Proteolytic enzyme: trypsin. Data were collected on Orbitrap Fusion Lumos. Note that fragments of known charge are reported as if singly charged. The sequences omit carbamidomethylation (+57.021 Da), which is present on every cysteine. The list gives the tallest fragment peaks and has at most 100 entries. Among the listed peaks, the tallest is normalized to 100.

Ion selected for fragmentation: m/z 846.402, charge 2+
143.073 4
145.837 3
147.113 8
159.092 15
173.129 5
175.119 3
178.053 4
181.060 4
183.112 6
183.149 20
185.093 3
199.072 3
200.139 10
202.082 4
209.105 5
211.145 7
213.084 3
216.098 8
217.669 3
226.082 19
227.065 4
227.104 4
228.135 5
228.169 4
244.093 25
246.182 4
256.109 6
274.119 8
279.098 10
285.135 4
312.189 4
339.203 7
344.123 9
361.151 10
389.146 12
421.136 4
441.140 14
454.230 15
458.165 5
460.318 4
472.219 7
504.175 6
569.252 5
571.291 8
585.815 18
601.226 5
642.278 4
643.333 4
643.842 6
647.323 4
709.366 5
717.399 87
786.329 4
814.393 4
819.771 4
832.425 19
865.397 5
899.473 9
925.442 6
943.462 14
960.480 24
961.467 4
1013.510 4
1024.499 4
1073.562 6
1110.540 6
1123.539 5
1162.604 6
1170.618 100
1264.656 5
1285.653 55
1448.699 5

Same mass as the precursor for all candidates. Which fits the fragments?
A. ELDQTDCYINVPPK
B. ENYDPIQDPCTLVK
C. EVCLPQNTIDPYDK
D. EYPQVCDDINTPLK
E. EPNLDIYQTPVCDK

Answer: B (ENYDPIQDPCTLVK). How many b and y ions does each candidate match? 1 for A, 13 for B, 2 for C, 1 for D and 5 for E.

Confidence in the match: 99%
Matched peaks:
1170.618 y10
717.399 y6
1285.653 y11
244.093 b2
960.480 y8
183.149 int(PI-CO)
226.082 b2-H2O
832.425 y7
585.815 y10 2+
454.230 int(DPIQ)
943.462 y8-NH3
389.146 b3-H2O
279.098 int(YD)
216.098 a2
147.113 y1
571.291 int(PCTLV)
339.203 int(PIQ)
211.145 int(PI)
504.175 b4-H2O
1073.562 y9
1448.699 y12
601.226 b5-H2O
246.182 y2
228.169 y2-H2O
227.065 b2-NH3
643.333 y11 2+
460.318 y4